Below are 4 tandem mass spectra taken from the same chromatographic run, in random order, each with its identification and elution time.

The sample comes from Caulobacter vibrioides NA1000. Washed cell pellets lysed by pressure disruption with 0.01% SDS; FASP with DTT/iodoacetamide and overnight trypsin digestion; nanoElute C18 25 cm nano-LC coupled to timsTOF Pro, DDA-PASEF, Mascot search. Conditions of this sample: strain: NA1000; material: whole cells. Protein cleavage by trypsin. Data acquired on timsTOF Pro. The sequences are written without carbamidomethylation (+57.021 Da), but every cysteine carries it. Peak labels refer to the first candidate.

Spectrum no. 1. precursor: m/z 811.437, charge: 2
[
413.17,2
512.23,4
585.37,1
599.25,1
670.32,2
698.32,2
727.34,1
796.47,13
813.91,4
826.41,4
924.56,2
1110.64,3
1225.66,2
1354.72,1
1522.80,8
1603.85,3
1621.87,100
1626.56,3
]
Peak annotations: internal PAED = 413.17, b(5) = 512.23, y(5) = 585.37, internal PAEDW = 599.25, a(6) = 670.32, b(6) = 698.32, internal PAEDWK = 727.34, y(7) = 796.47, b(7) = 826.41, y(8) = 924.56, y(9) = 1110.64, y(10) = 1225.66, y(11) = 1354.72, y(13) = 1522.80, prec = 1621.87
Candidates, best first:
1) VPAEDWKPNPVLTR	0.99
tR = 39.5 min

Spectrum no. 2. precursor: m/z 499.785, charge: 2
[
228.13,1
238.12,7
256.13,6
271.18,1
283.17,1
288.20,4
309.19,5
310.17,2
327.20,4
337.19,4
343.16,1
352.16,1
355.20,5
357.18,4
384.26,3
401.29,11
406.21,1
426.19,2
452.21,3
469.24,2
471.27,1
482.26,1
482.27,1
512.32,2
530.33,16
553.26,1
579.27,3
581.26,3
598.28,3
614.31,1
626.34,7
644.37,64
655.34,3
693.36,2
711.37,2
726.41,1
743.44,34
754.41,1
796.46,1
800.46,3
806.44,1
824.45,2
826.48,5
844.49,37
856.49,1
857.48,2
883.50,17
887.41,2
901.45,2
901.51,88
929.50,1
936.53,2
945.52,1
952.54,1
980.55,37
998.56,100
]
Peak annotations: a(3) = 228.13, b(3)-H2O = 238.12, b(3) = 256.13, y(2)-NH3 = 271.18, y(2) = 288.20, a(4) = 327.20, b(4)-H2O = 337.19, internal VNE = 343.16, b(4) = 355.20, internal NEL = 357.18, y(3)-NH3 = 384.26, y(3) = 401.29, b(5)-NH3 = 452.21, b(5) = 469.24, y(4)-H2O = 512.32, y(4) = 530.33, b(6)-NH3 = 581.26, b(6) = 598.28, y(5) = 644.37, b(7)-H2O = 693.36, b(7) = 711.37, y(6)-NH3 = 726.41, y(6) = 743.44, a(8) = 796.46, b(8)-H2O = 806.44, b(8) = 824.45, y(7)-H2O = 826.48, y(7) = 844.49, y(8)-H2O = 883.50, y(8) = 901.51, prec = 998.56
Candidates, best first:
1) PGTVNELLR	0.99
tR = 31.5 min

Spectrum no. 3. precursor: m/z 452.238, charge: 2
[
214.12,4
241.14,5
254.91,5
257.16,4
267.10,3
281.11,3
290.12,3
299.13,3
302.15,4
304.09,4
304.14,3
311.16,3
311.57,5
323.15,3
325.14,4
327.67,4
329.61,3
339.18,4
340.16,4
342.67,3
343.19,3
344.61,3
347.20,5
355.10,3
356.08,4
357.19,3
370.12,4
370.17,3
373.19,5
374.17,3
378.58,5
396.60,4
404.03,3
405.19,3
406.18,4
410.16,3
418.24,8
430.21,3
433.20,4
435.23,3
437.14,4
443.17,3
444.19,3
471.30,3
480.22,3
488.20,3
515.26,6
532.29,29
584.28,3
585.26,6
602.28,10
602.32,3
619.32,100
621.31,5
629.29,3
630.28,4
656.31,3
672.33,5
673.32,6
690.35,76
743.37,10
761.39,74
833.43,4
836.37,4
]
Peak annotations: b(3) = 214.12, y(3) = 347.20, y(4) = 418.24, y(5)-NH3 = 515.26, y(5) = 532.29, y(6) = 619.32, y(7)-NH3 = 673.32, y(7) = 690.35, y(8) = 761.39
Candidates, best first:
1) AAAASNAATR	0.85
2) AAAASNATAR	0.05
tR = 6.1 min

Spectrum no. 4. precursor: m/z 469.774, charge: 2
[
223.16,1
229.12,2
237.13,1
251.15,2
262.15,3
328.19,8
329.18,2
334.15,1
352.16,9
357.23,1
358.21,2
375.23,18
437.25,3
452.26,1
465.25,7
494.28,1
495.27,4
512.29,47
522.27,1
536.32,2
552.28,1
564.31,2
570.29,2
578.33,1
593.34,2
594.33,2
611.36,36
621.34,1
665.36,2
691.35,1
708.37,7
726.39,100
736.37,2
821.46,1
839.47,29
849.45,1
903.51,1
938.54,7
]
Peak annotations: internal HI-CO = 223.16, internal ID = 229.12, internal VH = 237.13, internal HI = 251.15, y(2) = 262.15, b(3) = 328.19, internal DVH = 352.16, y(3)-H2O = 357.23, y(3)-NH3 = 358.21, y(3) = 375.23, internal VHIS = 437.25, internal IDVH = 465.25, y(4)-H2O = 494.28, y(4)-NH3 = 495.27, y(4) = 512.29, a(5) = 536.32, b(5) = 564.31, y(5)-NH3 = 594.33, y(5) = 611.36, y(6) = 726.39, y(7)-H2O = 821.46, y(7) = 839.47, prec = 938.54
Candidates, best first:
1) VIDVHISR	0.99
tR = 24.1 min